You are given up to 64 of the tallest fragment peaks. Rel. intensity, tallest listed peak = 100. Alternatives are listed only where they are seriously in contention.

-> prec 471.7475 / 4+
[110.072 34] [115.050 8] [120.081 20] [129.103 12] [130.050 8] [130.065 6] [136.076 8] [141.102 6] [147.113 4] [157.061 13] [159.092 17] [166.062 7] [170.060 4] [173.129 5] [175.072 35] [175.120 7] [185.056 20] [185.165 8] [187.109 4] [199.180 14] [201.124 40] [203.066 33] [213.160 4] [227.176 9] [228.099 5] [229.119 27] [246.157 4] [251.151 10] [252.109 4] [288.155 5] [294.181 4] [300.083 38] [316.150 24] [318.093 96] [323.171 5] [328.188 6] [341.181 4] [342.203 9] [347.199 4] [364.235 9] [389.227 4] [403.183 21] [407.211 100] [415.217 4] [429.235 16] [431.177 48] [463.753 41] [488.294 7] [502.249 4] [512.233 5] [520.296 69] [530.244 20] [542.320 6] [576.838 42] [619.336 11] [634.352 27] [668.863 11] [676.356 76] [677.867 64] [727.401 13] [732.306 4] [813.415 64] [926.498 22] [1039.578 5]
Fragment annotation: 488.294 = y4, 619.336 = y5, 676.356 = y6, 813.415 = y7, 407.211 = y7++, 926.498 = y8, 463.753 = y8++, 1039.578 = y9, 520.296 = y9++, 347.199 = y9+++, 576.838 = y10++, 634.352 = y11++, 677.867 = y12++, 727.401 = y13++, 203.066 = b2, 318.093 = b3, 431.177 = b4, 530.244 = b5, 732.306 = b7, 115.050 = y1-H2O, 668.863 = y12-H2O++, 185.056 = b2-H2O, 300.083 = b3-H2O, 512.233 = b5-H2O, 175.072 = a2, 403.183 = a4, 502.249 = a5, 185.165 = internal-LV-CO, 187.109 = internal-VS, 199.180 = internal-IL-CO, 201.124 = internal-DL-CO, 213.160 = internal-LV, 227.176 = internal-IL, 229.119 = internal-DL, 251.151 = internal-IH, 316.150 = internal-SDL, 328.188 = internal-DLV, 342.203 = internal-DIL, 364.235 = internal-LIH, 415.217 = internal-SDLV, 429.235 = internal-SDIL, 110.072 = Imm-H
Rank 1: DSDLVSDILIHGMKARN
Confidence in the match: very high, 99%
Also possible: nothing close
Molecular formula: C79H134N24O27S
Calculated mass: 1882.9571 Da
Share of listed intensity explained: 88%
From protein: DIS3-like exonuclease 1 (DIS3L, Q8TF46)
Residues: 270-286
Protein's organism: Homo sapiens
Observed mass: 1882.961 Da
Residues whose order the peaks leave open: D1-S2, K14-N17

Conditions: The specimen is from Homo sapiens. Fragmentation = HCD.